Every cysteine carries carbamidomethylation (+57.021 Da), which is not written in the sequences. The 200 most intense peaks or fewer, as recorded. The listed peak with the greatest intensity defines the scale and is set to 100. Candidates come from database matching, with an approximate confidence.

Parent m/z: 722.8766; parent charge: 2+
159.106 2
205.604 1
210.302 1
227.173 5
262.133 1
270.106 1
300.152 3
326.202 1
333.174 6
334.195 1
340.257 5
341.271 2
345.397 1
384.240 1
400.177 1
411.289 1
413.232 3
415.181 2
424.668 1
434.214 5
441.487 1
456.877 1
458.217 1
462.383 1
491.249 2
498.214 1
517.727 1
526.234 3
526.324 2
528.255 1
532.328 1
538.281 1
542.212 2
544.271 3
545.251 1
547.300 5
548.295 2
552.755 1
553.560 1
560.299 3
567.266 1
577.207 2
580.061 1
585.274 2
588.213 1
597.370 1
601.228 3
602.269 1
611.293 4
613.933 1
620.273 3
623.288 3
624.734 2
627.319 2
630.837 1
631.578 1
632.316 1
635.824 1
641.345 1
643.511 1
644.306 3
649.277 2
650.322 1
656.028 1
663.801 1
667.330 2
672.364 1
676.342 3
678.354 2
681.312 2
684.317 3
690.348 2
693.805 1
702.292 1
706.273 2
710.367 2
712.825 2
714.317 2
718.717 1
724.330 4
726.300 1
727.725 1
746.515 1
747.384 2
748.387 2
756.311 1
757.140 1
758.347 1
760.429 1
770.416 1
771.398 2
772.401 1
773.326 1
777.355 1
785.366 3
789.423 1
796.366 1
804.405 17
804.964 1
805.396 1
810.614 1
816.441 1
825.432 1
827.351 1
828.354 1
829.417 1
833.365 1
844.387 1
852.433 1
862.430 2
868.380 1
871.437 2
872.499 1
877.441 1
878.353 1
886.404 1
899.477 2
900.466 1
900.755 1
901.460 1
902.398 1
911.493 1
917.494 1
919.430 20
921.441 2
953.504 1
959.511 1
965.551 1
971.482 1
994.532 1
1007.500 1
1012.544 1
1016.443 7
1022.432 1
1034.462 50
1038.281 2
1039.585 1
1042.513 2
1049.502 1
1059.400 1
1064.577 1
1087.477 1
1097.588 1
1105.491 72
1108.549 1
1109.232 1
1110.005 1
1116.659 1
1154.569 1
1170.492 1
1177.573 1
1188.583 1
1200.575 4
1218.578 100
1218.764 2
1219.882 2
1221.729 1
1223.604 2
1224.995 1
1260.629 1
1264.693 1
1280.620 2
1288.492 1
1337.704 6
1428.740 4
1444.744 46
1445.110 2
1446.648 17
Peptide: LILADDGAEITADK
Assignment confidence: 0.99
Also possible: n/a
PTMs: none
Chemical formula: C62H105N15O24
Monoisotopic mass: 1443.7457 Da
Explained intensity: 64%
Cleavages seen: 11 of 13
Taxon: Periconia digitata
Precursor neutral mass: 1443.739 Da
Termini: one end was not made by the enzyme
Fragment ions:
* 227.17 = b_2
* 262.13 = y_2
* 300.15 = int(LAD)
* 333.17 = y_3
* 340.26 = b_3
* 411.29 = b_4
* 415.18 = int(LADD)
* 434.21 = y_4
* 517.73 = y_10++
* 526.32 = b_5
* 547.30 = y_5
* 641.35 = b_6
* 676.34 = y_6
* 747.38 = y_7
* 748.39 = y_7 M+1
* 804.41 = y_8
* 902.40 = y_9-NH3
* 919.43 = y_9
* 1016.44 = y_10-H2O
* 1034.46 = y_10
* 1087.48 = y_11-H2O
* 1105.49 = y_11
* 1200.58 = y_12-H2O
* 1218.58 = y_12
* 1280.62 = b_13-H2O
* 1444.74 = p

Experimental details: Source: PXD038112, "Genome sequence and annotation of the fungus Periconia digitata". The biological material was derived from Periconia digitata. Sample conditions: strain: Y3 (CNCM I-4278); material: mycelium. Proteolysis: trypsin. The instrument used was timsTOF Pro.